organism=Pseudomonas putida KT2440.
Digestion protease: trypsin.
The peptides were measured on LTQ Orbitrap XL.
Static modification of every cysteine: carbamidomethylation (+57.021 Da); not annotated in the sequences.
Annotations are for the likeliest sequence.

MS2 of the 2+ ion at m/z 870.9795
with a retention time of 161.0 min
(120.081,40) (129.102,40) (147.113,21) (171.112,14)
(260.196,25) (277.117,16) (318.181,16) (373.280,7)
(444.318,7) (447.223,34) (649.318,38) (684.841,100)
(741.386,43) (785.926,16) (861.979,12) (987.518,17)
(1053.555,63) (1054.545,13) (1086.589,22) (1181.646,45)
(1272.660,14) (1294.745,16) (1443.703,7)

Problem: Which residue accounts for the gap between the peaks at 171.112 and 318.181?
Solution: A gap of 147.069 fits phenylalanine (F), residue mass 147.068.

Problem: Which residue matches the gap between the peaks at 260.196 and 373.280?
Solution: The peaks are 113.084 apart, matching leucine or isoleucine (L/I) with residue mass 113.084.

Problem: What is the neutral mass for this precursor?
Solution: Multiplying (m/z − 1.00728) by 2 gives a neutral mass of 1739.944 Da.

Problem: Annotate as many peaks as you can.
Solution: 147.113 = y1, 260.196 = y2, 373.280 = y3, 444.318 = y4, 1053.555 = y9, 1181.646 = y10, 1294.745 = y11, 785.926 = y13^2, 171.112 = b2, 318.181 = b3, 447.223 = b4, 649.318 = b11^2, 684.841 = b12^2, 741.386 = b13^2, 129.102 = y1-H2O, 861.979 = p-H2O^2, 277.117 = int(FE), 120.081 = F immonium

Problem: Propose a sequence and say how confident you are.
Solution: VAFELKEDDLHAILK (prob. 0.99)

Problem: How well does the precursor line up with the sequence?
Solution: The expected m/z is 870.9802, making the error -0.8 ppm.

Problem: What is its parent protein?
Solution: DUF1456 family protein (PP_1190, Q88NL7), residues 95 to 109.